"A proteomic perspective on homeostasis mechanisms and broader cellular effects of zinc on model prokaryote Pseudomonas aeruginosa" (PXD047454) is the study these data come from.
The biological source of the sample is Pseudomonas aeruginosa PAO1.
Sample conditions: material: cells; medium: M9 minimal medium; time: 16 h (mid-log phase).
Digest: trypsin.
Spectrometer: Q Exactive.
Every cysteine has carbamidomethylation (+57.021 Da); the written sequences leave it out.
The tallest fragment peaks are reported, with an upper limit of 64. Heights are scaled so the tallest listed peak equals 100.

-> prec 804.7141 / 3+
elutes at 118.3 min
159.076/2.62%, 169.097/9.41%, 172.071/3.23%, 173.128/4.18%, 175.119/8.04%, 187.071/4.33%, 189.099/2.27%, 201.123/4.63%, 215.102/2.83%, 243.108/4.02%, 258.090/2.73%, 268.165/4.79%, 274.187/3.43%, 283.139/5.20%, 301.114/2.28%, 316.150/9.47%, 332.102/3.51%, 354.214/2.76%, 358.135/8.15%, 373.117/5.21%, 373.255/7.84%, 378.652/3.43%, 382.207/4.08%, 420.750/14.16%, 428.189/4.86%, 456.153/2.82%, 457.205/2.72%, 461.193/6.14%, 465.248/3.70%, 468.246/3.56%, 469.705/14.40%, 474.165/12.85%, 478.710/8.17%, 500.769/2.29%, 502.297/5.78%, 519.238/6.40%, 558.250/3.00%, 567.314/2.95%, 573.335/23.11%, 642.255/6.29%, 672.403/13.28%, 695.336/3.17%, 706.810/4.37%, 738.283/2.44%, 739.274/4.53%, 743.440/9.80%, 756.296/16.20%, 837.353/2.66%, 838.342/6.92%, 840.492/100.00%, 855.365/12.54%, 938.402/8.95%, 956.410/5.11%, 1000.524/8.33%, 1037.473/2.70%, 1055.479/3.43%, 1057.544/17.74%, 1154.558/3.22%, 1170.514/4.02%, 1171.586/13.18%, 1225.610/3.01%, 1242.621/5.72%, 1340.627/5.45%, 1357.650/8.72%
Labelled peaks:
y1 +R 175.119
y2 +V 274.187
y3 +V 373.255
y4 +E 502.297
y5 +A 573.335
y6 +V 672.403
y7 +A 743.440
y8 +P 840.492
y8^2+ 420.750
y9 +C 1000.524
y9^2+ 500.769
y10 +G 1057.544
y11 +N 1171.586
y12 +A 1242.621
y13 +D 1357.650
b2 +CP 258.090
b3 +D 373.117
b4 +T 474.165
b6 +PA 642.255
b7 +N 756.296
b8 +V 855.365
b9 +T 956.410
b10 +V 1055.479
b11 +D 1170.514
y11-NH3 1154.558
y13-NH3 1340.627
b4-H2O 456.153
b7-H2O 738.283
b7-NH3 739.274
b8-H2O 837.353
b8-NH3 838.342
b9-H2O 938.402
b10-H2O 1037.473
internal DA-CO 159.076
internal PA 169.097
internal NG 172.071
internal VT-CO 173.128
internal DA 187.071
internal VT 201.123
internal VD 215.102
internal ANG 243.108
internal PAV 268.165
internal PAN 283.139
internal DAN 301.114
internal TVD 316.150
internal NGC 332.102
internal DANG 358.135
internal PANV 382.207
internal PAVAE 468.246
internal PAVAEV 567.314
Proposed peptide: CPDTPANVTVDANGCPAVAEVVR [confident]
Modifications: only the fixed ones
Molecular formula: C99H162N30O36S2
Calculated mass: 2411.1209 Da
Precursor mass error: -0.2 ppm
Bond coverage: 20 of 22
Source protein: Outer membrane porin F (oprF, P13794)
Protein's organism: Pseudomonas aeruginosa
Order taken from the database: C1-P2, P5-A6